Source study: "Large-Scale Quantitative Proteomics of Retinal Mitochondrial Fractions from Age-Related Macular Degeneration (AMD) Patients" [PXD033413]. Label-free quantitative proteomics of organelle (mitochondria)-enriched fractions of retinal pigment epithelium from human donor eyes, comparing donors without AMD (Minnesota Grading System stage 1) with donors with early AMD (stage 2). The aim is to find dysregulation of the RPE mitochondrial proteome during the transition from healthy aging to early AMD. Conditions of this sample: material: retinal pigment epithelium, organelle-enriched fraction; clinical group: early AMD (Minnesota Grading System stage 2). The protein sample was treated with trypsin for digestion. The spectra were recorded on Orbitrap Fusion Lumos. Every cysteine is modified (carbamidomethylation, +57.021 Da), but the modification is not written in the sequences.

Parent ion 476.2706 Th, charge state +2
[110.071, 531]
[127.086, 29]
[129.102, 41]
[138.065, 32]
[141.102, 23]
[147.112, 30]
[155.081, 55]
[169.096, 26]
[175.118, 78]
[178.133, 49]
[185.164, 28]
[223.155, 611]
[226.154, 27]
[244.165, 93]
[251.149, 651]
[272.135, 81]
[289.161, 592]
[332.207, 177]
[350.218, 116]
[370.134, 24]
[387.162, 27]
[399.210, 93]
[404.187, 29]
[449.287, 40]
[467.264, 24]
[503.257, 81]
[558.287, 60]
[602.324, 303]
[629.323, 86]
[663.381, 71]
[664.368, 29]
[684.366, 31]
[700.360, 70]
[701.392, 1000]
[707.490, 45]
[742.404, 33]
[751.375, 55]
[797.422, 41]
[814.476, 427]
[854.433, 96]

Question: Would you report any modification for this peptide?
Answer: The answer is no.

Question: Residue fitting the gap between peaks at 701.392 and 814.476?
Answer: With a residue mass of 113.084, leucine or isoleucine (L/I) matches the gap of 113.084.

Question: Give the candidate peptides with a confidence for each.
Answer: {"HLVVVDNR": "firm"}

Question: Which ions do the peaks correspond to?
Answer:
immonium H	110.07
y1	175.12
a2	223.16
b2	251.15
y2-NH3	272.14
y2	289.16
b3-H2O	332.21
b3	350.22
y3-NH3	387.16
y3	404.19
b4	449.29
p-H2O++	467.26
y4	503.26
y5	602.32
b6	663.38
y6-NH3	684.37
y6	701.39
y7	814.48

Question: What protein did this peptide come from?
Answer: H(+)/Cl(-) exchange transporter 7 (CLCN7, P51798), residues 768 to 775.